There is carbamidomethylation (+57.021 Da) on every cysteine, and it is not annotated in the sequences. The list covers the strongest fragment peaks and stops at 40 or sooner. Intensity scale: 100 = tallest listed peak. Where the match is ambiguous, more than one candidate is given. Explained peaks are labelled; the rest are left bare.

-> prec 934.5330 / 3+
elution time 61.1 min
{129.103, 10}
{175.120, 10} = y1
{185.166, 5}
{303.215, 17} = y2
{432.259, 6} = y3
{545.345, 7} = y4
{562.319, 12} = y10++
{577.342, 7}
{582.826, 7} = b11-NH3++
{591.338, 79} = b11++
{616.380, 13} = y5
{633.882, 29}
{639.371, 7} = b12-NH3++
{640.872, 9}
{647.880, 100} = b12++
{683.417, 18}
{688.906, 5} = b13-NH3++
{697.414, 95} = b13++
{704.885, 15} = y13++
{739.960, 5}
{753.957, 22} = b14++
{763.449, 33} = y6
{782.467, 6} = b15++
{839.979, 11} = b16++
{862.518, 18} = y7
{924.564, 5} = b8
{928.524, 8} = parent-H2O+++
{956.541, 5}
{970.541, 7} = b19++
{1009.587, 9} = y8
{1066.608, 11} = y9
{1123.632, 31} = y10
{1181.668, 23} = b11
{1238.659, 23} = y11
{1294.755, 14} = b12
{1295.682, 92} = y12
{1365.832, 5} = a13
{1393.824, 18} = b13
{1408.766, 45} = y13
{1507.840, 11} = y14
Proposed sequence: KGILERLNAGEIVIGDGGFVFALEKR
How sure: confident
Chemical formula: C127H209N35O36
Precursor mass error: +6.1 ppm
Explained intensity: 90%
Protein: Betaine--homocysteine S-methyltransferase 1 (BHMT, Q93088)
Position in protein: 11-36
Stretches of unproven order: K1-N8, A9-E11

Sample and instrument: Sample origin: Homo sapiens. The digestion used trypsin. Fragmentation by HCD.